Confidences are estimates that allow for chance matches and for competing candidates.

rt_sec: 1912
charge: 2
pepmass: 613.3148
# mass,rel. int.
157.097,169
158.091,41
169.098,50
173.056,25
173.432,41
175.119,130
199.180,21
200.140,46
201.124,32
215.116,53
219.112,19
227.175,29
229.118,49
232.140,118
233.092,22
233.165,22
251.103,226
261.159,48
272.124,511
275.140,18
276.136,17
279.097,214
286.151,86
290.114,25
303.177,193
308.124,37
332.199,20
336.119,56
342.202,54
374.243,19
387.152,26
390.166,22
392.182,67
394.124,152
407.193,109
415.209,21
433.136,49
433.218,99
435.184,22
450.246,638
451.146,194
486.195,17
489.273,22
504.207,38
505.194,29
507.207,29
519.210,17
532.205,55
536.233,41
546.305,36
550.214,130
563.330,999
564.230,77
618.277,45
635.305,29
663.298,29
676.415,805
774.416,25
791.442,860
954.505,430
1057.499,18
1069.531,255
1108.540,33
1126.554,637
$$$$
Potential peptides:
1. VGDYDIIFAGR | confident
Modifications: none | Molecular formula: C56H84N14O17 | Mass error: +0.9 ppm | Intensity explained: 92% | Bond coverage: 10 of 10 | Organism: Clostridioides difficile | Observed mass: 1224.615 Da
Peaks accounted for:
157.097	b2
158.091	y1-17
173.056	GD internal
175.119	y1
199.180	II-28 internal
201.124	DI-28 internal
215.116	y2-17
219.112	FA internal
227.175	II internal
229.118	DI internal
232.140	y2
233.165	IF-28 internal
251.103	DY-28 internal
261.159	IF internal
272.124	b3
276.136	FAG internal
279.097	DY internal
286.151	y3-17
303.177	y3
332.199	IFA internal
336.119	GDY internal
342.202	DII internal
374.243	IIF internal
392.182	YDI internal
394.124	DYD internal
407.193	a4
433.218	y4-17
435.184	b4
450.246	y4
451.146	GDYD internal
489.273	DIIF internal
507.207	DYDI internal
532.205	b5-18
546.305	y5-17
550.214	b5
563.330	y5
635.305	a6
663.298	b6
676.415	y6
774.416	y7-17
791.442	y7
954.505	y8
1069.531	y9
1108.540	y10-18
1126.554	y10

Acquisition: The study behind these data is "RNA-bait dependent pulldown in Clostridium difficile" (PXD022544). Species sampled: Clostridioides difficile 630. Conditions of this sample: strain: 630; material: cell lysate; extract: RNA-bait pull-down eluate (streptavidin beads). Proteins were digested with trypsin. Run on Orbitrap Fusion, fragmented with HCD.